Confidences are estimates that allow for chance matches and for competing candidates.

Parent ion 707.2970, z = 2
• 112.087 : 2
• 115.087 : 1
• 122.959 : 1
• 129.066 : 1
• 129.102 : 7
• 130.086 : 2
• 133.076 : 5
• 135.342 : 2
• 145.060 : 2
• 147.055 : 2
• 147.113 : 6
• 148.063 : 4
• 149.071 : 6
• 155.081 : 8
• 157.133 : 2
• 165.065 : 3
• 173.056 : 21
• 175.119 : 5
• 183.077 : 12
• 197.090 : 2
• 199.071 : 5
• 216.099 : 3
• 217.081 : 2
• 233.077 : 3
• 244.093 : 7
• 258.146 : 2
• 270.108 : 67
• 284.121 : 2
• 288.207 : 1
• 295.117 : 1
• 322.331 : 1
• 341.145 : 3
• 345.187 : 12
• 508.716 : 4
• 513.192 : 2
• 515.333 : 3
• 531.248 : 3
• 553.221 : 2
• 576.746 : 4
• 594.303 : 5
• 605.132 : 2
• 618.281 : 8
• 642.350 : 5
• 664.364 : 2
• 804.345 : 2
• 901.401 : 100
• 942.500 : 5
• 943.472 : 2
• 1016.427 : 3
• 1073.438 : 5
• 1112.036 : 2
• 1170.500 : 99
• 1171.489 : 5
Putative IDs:
#1 DGAPGDPGESGEP(+15.99)GR [favoured, 75%]
#2 another sequence or form [outside chance, 25%]
Explained peaks: y1 (175.119); y3 (345.187); y5 (531.248); y6 (618.281); y8 (804.345); y9 (901.401); y10 (1016.427); y10 2+ (508.716); y11 (1073.438); y12 (1170.500); b2 (173.056); b3 (244.093); b4 (341.145); b6 (513.192); y12-H2O 2+ (576.746); a2 (145.060); a3 (216.099); internal GA (129.066); internal PG (155.081); internal ES-H2O (199.071); internal ES (217.081); internal PGD (270.108); internal PGDPGE (553.221); immonium R-NH3 (112.087)

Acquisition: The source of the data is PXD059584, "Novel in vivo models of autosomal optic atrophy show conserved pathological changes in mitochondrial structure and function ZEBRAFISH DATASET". Organism: Danio rerio. 25 larval heads lysed in LYSE buffer with beads and sonication; iST kit (PreOmics) digestion; C18 nano-LC (Ultimate 3000 RSLCnano) on Q Exactive, HCD; MaxQuant label-free quantification. The sample: material: larval heads. Proteins were cut into peptides with trypsin. The experiment used Q Exactive as its mass spectrometer. Fragment m/z values are singly charged equivalents where a charge could be assigned, and as recorded otherwise.